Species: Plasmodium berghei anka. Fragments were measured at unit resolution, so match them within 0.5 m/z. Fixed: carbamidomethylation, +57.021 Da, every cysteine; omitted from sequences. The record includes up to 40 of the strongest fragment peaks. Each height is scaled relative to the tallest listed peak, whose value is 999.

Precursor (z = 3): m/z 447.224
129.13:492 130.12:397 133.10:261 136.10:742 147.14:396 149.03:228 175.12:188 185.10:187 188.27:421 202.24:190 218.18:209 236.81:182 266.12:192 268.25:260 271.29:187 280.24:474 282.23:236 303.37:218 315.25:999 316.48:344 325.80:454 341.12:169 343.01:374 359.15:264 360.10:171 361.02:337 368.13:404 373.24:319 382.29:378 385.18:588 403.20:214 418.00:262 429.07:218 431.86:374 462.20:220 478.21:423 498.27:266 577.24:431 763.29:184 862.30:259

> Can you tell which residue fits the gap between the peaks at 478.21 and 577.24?
The peaks are 99.03 apart, matching valine (V) with residue mass 99.07.

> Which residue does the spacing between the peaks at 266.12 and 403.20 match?
Delta = 137.08; match: histidine (H) (residue mass 137.06).

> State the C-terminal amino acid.
K, that is, lysine.

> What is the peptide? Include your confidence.
HQHCSLVYPAK
Estimated probability: 99%
Lower-ranked matches: none close

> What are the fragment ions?
mz,ion
129.13,y1-H2O+
136.10,imm(Y)
147.14,y1+
202.24,b3++
218.18,y2+
266.12,b2+
282.23,b4++
315.25,y3+
325.80,b5++
359.15,y9+++
373.24,b6-H2O++
382.29,b6++
403.20,b3+
431.86,b7++
478.21,y4+
577.24,y5+
763.29,b6+
862.30,b7+

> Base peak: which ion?
m/z: 315.25 | Ion: y3+ | Description: the last 3 residues (PAK), charge 1+

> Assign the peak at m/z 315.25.
m/z 315.25 is identified as y3+, representing the last 3 residues (PAK), charge 1+.

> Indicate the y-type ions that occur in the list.
y1, y2, y3, y4, y5 and y9.